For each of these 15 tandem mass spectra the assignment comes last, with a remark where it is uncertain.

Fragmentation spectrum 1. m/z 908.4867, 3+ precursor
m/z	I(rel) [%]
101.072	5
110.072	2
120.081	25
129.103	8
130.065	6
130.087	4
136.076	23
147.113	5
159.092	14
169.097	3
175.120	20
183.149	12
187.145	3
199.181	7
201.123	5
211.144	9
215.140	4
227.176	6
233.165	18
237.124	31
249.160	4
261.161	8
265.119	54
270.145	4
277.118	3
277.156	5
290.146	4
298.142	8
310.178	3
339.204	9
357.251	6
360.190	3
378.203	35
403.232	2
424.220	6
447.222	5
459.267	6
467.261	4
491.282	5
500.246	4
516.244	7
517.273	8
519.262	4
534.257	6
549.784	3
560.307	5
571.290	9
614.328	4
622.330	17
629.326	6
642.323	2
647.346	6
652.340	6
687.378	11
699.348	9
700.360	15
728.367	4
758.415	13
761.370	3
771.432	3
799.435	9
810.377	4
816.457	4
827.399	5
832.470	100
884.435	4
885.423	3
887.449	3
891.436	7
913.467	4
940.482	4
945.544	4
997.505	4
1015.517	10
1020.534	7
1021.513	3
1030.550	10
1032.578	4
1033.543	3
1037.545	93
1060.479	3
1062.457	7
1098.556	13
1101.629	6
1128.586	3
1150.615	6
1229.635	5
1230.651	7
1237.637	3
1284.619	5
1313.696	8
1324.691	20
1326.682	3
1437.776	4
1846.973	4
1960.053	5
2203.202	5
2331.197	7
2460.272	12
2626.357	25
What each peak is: 101.072 Imm-Q, 120.081 Imm-F, 136.076 Imm-Y, 175.120 y1+, 233.165 a2+, 261.161 b2+, 270.145 int TPA, 459.267 y4+, 622.330 y5+, 761.370 b6+, 832.470 y7+, 945.544 y8+, 1030.550 b8+, 1032.578 y9+, 1230.651 y21++, 1324.691 y11+, 1846.973 y16+, 1960.053 y17+, 2331.197 y20+, 2460.272 y21+
Assignment: LFEEELIRPTPAEYSLPIYGVQR selected as M+3 [almost certain, 99%]
Modified residues: none; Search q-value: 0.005; Measured neutral mass: 2722.438 Da (M+3 peak); Stretches of unproven order: L1-F2, E4-L6, P9-A12, E13-Y14, P17-I18, G20-Q22

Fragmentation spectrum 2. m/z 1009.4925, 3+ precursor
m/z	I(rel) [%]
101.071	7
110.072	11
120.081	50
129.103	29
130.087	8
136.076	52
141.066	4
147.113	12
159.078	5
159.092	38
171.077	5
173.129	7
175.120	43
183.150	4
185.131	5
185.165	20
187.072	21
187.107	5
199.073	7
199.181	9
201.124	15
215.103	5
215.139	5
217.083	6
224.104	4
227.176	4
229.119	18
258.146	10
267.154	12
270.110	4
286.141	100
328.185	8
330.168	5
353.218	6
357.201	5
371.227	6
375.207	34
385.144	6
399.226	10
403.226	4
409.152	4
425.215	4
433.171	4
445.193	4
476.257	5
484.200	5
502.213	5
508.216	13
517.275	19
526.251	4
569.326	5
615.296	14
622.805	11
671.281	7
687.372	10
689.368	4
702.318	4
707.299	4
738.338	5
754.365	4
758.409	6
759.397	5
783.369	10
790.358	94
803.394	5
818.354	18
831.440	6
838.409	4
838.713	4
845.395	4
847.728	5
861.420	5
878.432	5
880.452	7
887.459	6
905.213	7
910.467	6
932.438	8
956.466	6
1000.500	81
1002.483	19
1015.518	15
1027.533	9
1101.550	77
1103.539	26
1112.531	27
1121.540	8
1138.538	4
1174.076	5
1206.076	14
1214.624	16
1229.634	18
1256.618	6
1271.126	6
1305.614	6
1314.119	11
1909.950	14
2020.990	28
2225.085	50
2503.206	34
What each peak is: 110.072 Imm-H, 129.103 y1-H2O+, 130.087 y1-NH3+, 147.113 y1+, 159.078 a2+, 159.092 Imm-W, 187.072 b2+, 187.107 int DV-CO, 199.073 int DT-H2O, 199.181 int LI-CO, 201.124 int ID-CO, 215.103 int DV, 215.139 int IT, 217.083 int DT, 227.176 int LI, 229.119 int ID, 258.146 a3+, 286.141 b3+, 328.185 int DVI, 330.168 int IDT, 371.227 a4+, 375.207 y3+, 399.226 b4+, 476.257 y4+, 502.213 int WWQ[+0.9840], 615.296 b6+, 783.369 b7-H2O+, 790.358 y7+, 831.440 y16-H2O++, 1000.500 y9+, 1101.550 y10+, 1206.076 y21++, 1214.624 y11+, 1256.618 y22++, 1305.614 y23-NH3++, 1314.119 y23++, 1909.950 y18+, 2020.990 y19-H2O+, 2225.085 y20+
Assignment: ADVIDTWWQ[+0.9840]TETGGHLITPLPGC[+57.0215]TPMK selected as M+1 [highly likely, 85%]; something else [less likely, 15%]
Modified residues: deamidation on Q9 and carbamidomethylation on C23; Measured neutral mass: 3025.456 Da (M+1 peak); Stretches of unproven order: A1-D2, W8-Q9, T10-L16, P19-L20, P21-C23, P25-M26

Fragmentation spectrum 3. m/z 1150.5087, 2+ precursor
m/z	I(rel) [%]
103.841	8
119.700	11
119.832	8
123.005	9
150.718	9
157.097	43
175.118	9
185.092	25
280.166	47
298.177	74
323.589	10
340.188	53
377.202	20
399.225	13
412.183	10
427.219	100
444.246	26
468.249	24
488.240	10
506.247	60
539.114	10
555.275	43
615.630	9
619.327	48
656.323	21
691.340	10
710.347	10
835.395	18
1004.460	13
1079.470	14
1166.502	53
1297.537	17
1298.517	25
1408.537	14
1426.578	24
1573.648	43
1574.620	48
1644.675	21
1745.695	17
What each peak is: no assignments
Assignment: not identified
Measured neutral mass: 2299.003 Da

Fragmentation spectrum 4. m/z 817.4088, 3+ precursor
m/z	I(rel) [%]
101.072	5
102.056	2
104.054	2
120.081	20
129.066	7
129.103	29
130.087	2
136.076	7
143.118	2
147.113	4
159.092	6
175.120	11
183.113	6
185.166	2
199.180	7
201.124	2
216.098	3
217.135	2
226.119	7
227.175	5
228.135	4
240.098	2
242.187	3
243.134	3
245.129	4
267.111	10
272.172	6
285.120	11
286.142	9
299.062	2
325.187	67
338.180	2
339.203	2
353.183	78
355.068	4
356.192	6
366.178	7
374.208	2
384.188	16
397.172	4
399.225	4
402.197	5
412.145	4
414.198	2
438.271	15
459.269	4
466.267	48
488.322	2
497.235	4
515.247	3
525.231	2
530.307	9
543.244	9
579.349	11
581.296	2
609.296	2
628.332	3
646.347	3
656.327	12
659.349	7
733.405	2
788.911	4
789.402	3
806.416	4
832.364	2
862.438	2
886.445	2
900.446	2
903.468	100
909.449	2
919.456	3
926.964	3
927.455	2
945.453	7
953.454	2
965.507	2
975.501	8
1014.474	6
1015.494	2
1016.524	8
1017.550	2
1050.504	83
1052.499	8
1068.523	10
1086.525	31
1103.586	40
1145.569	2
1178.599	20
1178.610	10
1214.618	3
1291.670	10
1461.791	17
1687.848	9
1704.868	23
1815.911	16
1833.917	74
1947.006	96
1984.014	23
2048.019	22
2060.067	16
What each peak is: 101.072 a2+, 102.056 Imm-E, 104.054 Imm-M, 120.081 Imm-F, 129.066 b2+, 175.120 y1+, 216.098 b3+, 226.119 int PGA, 285.120 b4-H2O+, 325.187 int VPGA, 339.203 int PGAL, 356.192 int AGLN, 384.188 b5-H2O+, 402.197 b5+, 459.269 y4+, 530.307 y5+, 609.296 b8-H2O+, 659.349 y6+, 806.416 y7+, 886.445 y8-NH3+, 903.468 y8+, 1103.586 y10+
Assignment: GASSVPGALTMGM[+15.9949]GISLPFEAGLNR selected as M+1 [about even, 60%]; GASSVPGALTM[+15.9949]GMGISLPFEAGLNR selected as M+1 [less likely, 25%]; GASSVP[+15.9949]GALTMGMGISLPFEAGLNR selected as M+1 [less likely, 5%]
Positional isomers that this scan does not fully resolve.
Measured neutral mass: 2449.205 Da (M+1 peak)

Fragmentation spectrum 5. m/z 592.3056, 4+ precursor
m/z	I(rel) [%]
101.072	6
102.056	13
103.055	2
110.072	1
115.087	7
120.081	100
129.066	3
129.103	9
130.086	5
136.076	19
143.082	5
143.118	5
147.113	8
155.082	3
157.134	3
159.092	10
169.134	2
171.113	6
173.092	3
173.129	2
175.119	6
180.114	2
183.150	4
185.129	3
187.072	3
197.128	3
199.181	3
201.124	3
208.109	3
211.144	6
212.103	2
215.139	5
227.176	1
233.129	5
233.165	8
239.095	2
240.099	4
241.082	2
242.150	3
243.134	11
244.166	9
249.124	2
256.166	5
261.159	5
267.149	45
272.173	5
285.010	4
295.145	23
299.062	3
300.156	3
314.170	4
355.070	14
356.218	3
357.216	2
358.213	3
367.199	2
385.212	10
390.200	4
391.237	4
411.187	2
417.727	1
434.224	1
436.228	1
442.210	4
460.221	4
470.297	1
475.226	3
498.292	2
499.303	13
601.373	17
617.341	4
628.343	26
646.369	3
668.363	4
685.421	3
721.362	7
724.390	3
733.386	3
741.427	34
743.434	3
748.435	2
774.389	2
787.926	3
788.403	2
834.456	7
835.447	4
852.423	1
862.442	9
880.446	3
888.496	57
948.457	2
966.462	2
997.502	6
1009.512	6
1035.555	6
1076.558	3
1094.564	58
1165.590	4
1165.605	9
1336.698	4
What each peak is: 101.072 Imm-Q, 102.056 Imm-E, 115.087 a2+, 120.081 Imm-F, 129.103 y1-H2O+, 130.086 y1-NH3+, 136.076 Imm-Y, 143.082 b2+, 147.113 y1+, 159.092 Imm-W, 242.150 int GLA, 256.166 b3+, 300.156 int EGL, 314.170 int ALE, 356.218 int LEL, 357.216 a4+, 367.199 b4-H2O+, 385.212 b4+, 390.200 int ELF, 417.727 y6++, 460.221 y3-H2O+, 470.297 a5+, 498.292 b5+, 617.341 int PYLSR, 668.363 y11++, 721.362 y5+, 774.389 b7+, 788.403 y13-NH3++, 834.456 y6+, 852.423 y14-H2O++, 997.502 y7+, 1076.558 y8-H2O+, 1094.564 y8+, 1165.605 y9+
Assignment: AALELFEQEGLAPYLSRW[+15.9949]EK [more likely than not, 70%]; something else [less likely, 30%]
Measured neutral mass: 2365.193 Da

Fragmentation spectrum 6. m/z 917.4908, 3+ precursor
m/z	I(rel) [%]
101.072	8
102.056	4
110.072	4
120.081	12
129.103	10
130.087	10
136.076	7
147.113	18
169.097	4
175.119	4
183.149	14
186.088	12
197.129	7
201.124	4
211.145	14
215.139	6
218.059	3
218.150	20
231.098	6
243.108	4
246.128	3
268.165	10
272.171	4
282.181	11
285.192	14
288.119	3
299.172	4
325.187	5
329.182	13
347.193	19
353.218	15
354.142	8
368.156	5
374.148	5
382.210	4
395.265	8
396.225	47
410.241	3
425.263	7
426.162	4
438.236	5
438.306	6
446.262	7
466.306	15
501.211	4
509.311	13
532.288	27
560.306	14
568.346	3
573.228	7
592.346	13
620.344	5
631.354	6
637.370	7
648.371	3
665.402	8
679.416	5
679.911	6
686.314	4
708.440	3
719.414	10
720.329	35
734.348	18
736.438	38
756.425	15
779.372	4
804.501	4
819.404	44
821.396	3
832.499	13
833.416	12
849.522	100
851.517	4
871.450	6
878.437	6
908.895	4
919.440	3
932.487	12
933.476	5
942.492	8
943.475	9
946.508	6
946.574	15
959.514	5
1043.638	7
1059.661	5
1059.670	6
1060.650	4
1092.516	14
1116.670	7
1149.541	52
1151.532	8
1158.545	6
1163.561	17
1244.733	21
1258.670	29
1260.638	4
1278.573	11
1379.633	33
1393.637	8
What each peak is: 101.072 Imm-Q, 102.056 Imm-E, 129.103 y1-H2O+, 130.087 y1-NH3+, 147.113 y1+, 169.097 b2+, 201.124 y2-NH3+, 218.150 y2+, 268.165 int PLG, 282.181 b3+, 288.119 int TEG, 299.172 int LGQ, 329.182 y3-H2O+, 347.193 y3+, 353.218 b4+, 395.265 int PLAI, 396.225 int PLGQ, 438.306 a5+, 446.262 y4+, 466.306 b5+, 509.311 int PLGQI, 560.306 y5+, 620.344 b7-NH3+, 637.370 b7+, 708.440 a8+, 719.414 b8-NH3+, 734.348 y6+, 736.438 b8+, 832.499 b9-NH3+, 833.416 y7+, 849.522 b9+, 946.508 y8+, 946.574 b10+, 1059.661 b11+, 1116.670 b12+, 1163.561 y10+, 1244.733 b13+, 1393.637 y12+
Assignment: APLAIGNVLPLGQITEGC[+57.0215]IVC[+71.0371]NVEAK [highly likely, 90%]
Modified residues: carbamidomethylation on C18 and propionamide on C21; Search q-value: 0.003; Measured neutral mass: 2749.451 Da; Stretches of unproven order: A1-P2, G6-N7, T15-E16, G17-C18

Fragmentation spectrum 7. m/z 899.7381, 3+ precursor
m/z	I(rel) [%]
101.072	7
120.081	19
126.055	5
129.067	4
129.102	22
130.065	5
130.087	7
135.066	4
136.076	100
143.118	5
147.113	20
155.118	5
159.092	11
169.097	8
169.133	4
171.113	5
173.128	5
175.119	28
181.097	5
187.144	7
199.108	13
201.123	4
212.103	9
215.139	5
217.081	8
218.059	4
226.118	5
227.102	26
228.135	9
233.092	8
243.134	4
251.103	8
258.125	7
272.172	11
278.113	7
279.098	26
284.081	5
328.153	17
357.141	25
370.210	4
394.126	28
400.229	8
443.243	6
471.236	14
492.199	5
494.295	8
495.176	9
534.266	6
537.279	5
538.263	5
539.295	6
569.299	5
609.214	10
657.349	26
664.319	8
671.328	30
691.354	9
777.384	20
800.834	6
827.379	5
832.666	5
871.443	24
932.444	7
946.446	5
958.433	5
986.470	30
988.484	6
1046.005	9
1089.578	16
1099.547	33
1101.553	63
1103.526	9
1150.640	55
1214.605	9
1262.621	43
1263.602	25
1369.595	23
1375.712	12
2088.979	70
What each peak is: no assignments
Assignment: unidentified
Measured neutral mass: 2696.192 Da

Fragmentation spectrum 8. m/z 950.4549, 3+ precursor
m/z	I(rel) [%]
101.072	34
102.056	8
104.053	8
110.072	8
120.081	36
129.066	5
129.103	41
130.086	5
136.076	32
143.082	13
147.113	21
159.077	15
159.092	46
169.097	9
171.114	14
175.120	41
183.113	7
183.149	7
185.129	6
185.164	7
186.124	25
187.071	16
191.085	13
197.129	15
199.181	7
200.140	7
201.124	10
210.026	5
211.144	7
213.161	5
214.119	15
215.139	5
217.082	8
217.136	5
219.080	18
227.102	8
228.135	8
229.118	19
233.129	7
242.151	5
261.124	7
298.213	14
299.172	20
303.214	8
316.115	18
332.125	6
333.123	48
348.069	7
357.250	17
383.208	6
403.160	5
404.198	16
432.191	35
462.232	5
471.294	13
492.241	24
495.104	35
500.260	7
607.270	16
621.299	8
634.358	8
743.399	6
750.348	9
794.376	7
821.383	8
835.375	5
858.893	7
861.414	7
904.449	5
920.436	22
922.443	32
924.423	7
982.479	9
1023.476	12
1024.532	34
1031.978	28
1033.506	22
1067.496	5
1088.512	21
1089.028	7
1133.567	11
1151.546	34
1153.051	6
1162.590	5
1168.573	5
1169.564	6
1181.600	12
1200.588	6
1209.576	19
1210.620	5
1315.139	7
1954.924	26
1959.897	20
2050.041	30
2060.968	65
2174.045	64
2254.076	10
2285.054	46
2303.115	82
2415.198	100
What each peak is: 101.072 Imm-Q, 102.056 Imm-E, 104.053 Imm-M, 110.072 Imm-H, 175.120 y1+, 191.085 a2+, 219.080 b2+, 333.123 b3+, 404.198 a4+, 432.191 b4+, 492.241 y4+, 607.270 y5+, 835.375 y7+, 1151.546 y19++, 1169.564 b20-NH3++, 1959.897 y16+, 2060.968 y17+, 2174.045 y18+, 2285.054 y19-NH3+, 2415.198 y20+
Assignment: SMNVIQITMLEHTLREDLDDSTER selected as M+3 [more likely than not, 65%]; SMNVIQ[+0.9840]ITMLEHTLREDLDDSTER selected as M+2 [less likely, 20%]
Either deamidation, or the instrument picked a heavier isotope.
Measured neutral mass: 2848.343 Da (M+3 peak)

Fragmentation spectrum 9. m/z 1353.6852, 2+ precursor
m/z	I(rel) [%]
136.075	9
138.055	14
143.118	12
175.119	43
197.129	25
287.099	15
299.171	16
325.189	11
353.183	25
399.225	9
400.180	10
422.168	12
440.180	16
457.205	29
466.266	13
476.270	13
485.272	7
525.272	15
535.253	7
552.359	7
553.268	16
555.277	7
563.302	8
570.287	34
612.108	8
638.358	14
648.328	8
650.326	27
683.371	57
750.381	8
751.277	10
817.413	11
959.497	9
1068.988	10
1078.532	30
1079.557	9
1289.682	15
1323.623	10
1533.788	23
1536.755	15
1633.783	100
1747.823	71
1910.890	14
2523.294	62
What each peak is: no assignments
Assignment: no confident match
Measured neutral mass: 2705.356 Da

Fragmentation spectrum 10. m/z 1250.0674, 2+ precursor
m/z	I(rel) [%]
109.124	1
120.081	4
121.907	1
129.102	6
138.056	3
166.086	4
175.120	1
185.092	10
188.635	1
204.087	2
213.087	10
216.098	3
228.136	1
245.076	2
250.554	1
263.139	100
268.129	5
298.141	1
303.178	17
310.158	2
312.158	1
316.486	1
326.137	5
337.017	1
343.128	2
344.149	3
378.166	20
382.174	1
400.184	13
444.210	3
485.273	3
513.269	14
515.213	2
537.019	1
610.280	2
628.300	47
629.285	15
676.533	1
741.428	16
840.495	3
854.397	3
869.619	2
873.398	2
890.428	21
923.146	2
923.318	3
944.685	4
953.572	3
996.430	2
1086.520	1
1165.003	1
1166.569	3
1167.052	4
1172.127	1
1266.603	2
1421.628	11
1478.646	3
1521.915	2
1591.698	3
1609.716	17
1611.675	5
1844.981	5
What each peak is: 120.081 Imm-F, 166.086 y1+, 185.092 int PS, 213.087 int DP, 216.098 int TN, 228.136 int NI, 245.076 b2+, 263.139 y2+, 326.137 b3-H2O+, 344.149 b3+, 378.166 y3+, 400.184 int PSTN, 444.210 int TNID, 513.269 int PSTNI, 873.398 y8-NH3+, 890.428 y8+, 996.430 b18-NH3++, 1421.628 b12+, 1478.646 b13+, 1591.698 b14-H2O+, 1609.716 b14+
Assignment: EDVASGSVHQGK[+226.0776]GMPSTNIDPF [about even, 40%]; something else [about even, 60%]
Measured neutral mass: 2498.120 Da

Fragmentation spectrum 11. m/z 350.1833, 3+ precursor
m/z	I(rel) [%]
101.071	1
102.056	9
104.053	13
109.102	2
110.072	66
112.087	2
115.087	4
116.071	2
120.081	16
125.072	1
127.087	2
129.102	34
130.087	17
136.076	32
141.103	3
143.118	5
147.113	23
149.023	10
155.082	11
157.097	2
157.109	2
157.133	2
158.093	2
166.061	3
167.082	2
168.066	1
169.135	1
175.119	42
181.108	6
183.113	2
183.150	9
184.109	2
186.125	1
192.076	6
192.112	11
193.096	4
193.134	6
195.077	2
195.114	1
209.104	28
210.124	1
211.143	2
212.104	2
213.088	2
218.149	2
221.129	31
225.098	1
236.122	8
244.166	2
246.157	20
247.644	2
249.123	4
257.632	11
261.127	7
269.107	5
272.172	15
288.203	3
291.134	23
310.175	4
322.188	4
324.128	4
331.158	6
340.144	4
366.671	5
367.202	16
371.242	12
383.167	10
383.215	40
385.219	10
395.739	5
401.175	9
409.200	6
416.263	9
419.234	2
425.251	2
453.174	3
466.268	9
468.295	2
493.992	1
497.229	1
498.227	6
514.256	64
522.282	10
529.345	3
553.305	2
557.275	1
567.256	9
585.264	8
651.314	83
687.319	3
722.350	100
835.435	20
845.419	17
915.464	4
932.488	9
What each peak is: 104.053 Imm-M, 110.072 Imm-H, 112.087 Imm-R-NH3, 157.109 y1-H2O+, 158.093 y1-NH3+, 175.119 y1+, 181.108 int AH-CO, 183.150 int PL-CO, 184.109 a2+, 192.112 y3++, 195.077 b2-NH3+, 209.104 int AH, 211.143 int PL, 212.104 b2+, 246.157 y2+, 257.632 y4++, 269.107 int HM, 322.188 int LAH, 340.144 int AHM, 383.215 y3+, 497.229 y4-NH3+, 514.256 y4+, 651.314 y5+, 722.350 y6+, 835.435 y7+, 915.464 y8-NH3+, 932.488 y8+
Assignment: NPLAHMHAR selected as M+2 [almost certain, 99%]
Modified residues: none; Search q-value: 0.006; Measured neutral mass: 1047.528 Da (M+2 peak); Stretches of unproven order: none

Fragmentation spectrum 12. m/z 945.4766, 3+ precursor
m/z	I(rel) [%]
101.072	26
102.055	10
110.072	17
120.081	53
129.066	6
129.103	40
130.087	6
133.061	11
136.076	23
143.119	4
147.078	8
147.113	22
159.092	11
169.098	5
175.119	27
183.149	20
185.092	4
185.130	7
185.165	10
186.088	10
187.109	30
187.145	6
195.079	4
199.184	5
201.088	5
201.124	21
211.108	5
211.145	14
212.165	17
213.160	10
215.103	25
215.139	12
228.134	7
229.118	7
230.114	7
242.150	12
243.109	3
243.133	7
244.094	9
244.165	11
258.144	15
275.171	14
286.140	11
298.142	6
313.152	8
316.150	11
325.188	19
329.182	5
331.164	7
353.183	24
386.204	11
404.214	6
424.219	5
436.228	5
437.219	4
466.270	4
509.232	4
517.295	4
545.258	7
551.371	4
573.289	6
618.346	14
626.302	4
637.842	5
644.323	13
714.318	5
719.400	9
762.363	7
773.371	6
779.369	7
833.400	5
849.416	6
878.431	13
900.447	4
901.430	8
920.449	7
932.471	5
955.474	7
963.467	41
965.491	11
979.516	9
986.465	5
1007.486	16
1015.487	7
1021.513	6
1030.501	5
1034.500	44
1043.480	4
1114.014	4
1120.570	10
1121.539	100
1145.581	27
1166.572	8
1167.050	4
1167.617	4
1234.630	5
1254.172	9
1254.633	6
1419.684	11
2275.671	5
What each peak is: 101.072 Imm-Q, 102.055 Imm-E, 129.103 y1-H2O+, 130.087 y1-NH3+, 147.113 y1+, 187.109 a2+, 215.103 b2+, 258.144 y2-NH3+, 275.171 y2+, 298.142 b3-H2O+, 313.152 int TTQ-H2O, 316.150 b3+, 329.182 int TQV, 331.164 int TTQ, 386.204 y3-H2O+, 404.214 y3+, 509.232 y9-NH3++, 517.295 y4+, 545.258 b5+, 618.346 y5+, 644.323 b6+, 719.400 y6+, 773.371 b7+, 901.430 b8+, 963.467 y8+, 1021.513 y19-H2O++, 1034.500 y9+, 1121.539 y10+, 1234.630 y11+, 1419.684 y13+
Assignment: DVTTQVEQLQASIANLSADETTLEQK selected as M+2 [highly likely, 95%]
Modified residues: none; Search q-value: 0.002; Measured neutral mass: 2833.408 Da (M+2 peak); Stretches of unproven order: D1-V2, T4-Q5, L9-I13, A14-N15, D19-E20

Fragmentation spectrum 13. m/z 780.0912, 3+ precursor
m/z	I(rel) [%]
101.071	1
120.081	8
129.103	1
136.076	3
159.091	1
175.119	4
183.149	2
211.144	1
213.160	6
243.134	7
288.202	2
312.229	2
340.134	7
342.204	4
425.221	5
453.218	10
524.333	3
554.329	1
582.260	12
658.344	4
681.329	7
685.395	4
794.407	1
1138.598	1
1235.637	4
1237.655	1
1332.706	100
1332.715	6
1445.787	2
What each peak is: 101.071 Imm-Q, 175.119 y1+, 183.149 int LP-CO, 211.144 int LP, 213.160 int VL, 243.134 int LE, 288.202 y2+, 312.229 int VLV, 340.134 b3+, 342.204 int VLE, 425.221 a4+, 453.218 b4+, 524.333 y4+, 582.260 b5+, 658.344 y12-NH3++, 681.329 b6+, 794.407 b7+, 1138.598 y10+, 1235.637 y11+, 1332.706 y12+, 1445.787 y13+
Assignment: C[+39.9949]PVLEVLVLPPSNQLGDVHLR [more likely than not, 70%]; something else [less likely, 30%]
Measured neutral mass: 2337.252 Da

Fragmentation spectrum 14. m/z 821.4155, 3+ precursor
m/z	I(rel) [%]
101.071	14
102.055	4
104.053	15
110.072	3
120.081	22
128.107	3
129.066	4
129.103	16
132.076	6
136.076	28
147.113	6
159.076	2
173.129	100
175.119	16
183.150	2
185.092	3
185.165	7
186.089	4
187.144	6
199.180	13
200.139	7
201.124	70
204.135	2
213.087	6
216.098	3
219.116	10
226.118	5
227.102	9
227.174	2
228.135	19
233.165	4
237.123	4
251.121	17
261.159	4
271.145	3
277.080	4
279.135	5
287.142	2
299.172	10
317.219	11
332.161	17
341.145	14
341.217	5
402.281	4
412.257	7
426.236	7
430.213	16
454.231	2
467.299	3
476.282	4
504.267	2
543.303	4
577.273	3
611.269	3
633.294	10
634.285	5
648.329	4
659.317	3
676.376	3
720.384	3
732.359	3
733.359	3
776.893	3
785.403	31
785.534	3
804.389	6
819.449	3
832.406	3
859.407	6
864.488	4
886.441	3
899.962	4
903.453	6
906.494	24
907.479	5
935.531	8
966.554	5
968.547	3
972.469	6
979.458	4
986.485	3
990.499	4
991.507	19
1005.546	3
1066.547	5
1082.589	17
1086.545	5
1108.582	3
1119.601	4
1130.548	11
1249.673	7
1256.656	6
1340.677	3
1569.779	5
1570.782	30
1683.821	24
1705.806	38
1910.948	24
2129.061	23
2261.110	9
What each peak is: 102.055 Imm-E, 104.053 Imm-M, 110.072 Imm-H, 120.081 Imm-F, 173.129 a2+, 175.119 y1+, 185.092 int PS, 186.089 int AN, 200.139 int NI-CO, 201.124 b2+, 228.135 int NI, 299.172 int ANI, 332.161 b3+, 476.282 y4+, 776.893 y14-NH3++, 785.403 y14++, 819.449 y7+, 906.494 y8+, 991.507 y18++, 1005.546 y9+, 1119.601 y10+, 1130.548 y20++, 1256.656 y11+, 1569.779 y14+, 1570.782 y14+ M+1, 1683.821 y15+, 1910.948 y17+, 2129.061 y19+
Assignment: TVMFANINPSEHNVSETISTLR selected as M+2 [almost certain, 99%]
Modified residues: none; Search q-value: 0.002; Measured neutral mass: 2461.225 Da (M+2 peak); Stretches of unproven order: T1-V2, N6-I7, P9-E11, E16-I18, S19-L21

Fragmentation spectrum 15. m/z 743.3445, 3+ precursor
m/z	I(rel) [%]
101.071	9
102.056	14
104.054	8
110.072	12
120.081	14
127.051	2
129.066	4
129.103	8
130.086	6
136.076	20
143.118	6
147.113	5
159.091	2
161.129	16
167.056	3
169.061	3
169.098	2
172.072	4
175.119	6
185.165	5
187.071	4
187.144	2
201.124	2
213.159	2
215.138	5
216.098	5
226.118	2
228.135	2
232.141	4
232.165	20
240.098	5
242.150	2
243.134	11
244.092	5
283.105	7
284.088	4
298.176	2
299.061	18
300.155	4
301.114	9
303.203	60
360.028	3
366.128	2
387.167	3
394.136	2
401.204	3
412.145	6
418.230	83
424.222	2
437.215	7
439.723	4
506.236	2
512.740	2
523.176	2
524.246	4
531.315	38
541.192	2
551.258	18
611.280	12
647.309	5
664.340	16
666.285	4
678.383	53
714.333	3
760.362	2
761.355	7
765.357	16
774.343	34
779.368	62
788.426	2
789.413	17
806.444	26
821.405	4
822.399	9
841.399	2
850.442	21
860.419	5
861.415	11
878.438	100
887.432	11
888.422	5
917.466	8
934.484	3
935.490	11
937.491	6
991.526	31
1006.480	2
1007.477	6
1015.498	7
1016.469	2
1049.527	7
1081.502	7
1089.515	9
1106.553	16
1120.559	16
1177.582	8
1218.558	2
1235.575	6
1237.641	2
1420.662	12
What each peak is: 101.071 Imm-Q, 102.056 Imm-E, 104.054 Imm-M, 110.072 Imm-H, 136.076 Imm-Y, 175.119 y1+, 232.141 y2+, 506.236 y4-H2O+, 512.740 b9++, 524.246 y4+, 611.280 y5+, 774.343 y6+, 887.432 y7+, 1006.480 b9-H2O+, 1007.477 b9-NH3+, 1015.498 y8+, 1081.502 b10+
Assignment: HLLLADC[+57.0215]NSGMQIYSYEGR selected as M+1 [about even, 55%]; HLLLADC[+57.0215]NSGMQ[+0.9840]IYSYEGR [less likely, 20%]; something else [less likely, 25%]
Either deamidation, or the instrument picked a heavier isotope.
Measured neutral mass: 2227.012 Da (M+1 peak)

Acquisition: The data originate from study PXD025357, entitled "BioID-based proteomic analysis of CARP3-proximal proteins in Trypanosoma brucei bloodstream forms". Sample organism: Trypanosoma brucei. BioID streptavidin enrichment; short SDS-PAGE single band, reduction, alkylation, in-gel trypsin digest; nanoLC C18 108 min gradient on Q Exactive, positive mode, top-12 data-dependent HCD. Digest: trypsin. Which instrument? Q Exactive. The software merged each recognised isotope cluster into one peak at charge 1.